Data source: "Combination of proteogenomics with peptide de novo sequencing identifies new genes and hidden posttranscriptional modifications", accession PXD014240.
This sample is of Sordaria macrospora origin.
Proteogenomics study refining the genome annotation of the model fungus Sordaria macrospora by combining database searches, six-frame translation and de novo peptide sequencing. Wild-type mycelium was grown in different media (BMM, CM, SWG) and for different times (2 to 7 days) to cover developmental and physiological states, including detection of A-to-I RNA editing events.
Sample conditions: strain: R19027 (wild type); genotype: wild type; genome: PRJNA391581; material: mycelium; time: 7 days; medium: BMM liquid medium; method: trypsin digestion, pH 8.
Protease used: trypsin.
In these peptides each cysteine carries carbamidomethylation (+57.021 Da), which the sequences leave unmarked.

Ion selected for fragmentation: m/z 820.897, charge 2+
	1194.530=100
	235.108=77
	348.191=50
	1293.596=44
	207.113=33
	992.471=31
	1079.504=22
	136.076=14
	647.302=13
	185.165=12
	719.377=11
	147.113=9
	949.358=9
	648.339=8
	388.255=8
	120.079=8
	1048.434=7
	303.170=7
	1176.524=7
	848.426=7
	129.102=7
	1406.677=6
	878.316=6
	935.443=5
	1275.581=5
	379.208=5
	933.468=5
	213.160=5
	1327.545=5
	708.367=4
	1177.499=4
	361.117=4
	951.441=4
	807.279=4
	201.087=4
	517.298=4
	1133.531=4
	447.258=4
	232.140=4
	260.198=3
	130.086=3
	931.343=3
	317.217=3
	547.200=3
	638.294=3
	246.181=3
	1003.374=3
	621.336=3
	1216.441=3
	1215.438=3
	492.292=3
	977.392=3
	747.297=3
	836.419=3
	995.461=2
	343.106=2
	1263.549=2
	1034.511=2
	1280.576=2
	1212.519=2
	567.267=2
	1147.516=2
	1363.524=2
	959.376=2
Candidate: AYIVN[+0.9840]SGSEAMEAAVK
Estimated probability: 0.99
Competing matches: none found
PTMs: deamidation on N5 | Elemental formula: C70H113N17O26S | Explained intensity: 80% | Backbone bonds with an ion: 14 of 15 | Protein match: Aminotransferase (SMACR_01849, A0A8S9A0N3) | Residues: 113-128 | Organism: Sordaria macrospora | Precursor neutral mass: 1639.779 Da
Fragment ions: y1-H2O (129.102); y1-NH3 (130.086); immonium Y (136.076); y1 (147.113); IV-CO internal (185.165); EA internal (201.087); a2 (207.113); IV internal (213.160); b2 (235.108); y2 (246.181); y3 (317.217); b3 (348.191); y4 (388.255); b4 (447.258); y5 (517.298); y13-H2O++ (638.294); y13++ (647.302); y6 (648.339); y7 (719.377); y8 (848.426); y9 (935.443); y10 (992.471); y11 (1079.504); y12-H2O (1176.524); y12-NH3 (1177.499); y12 (1194.530); y13-H2O (1275.581); y13 (1293.596); y14 (1406.677)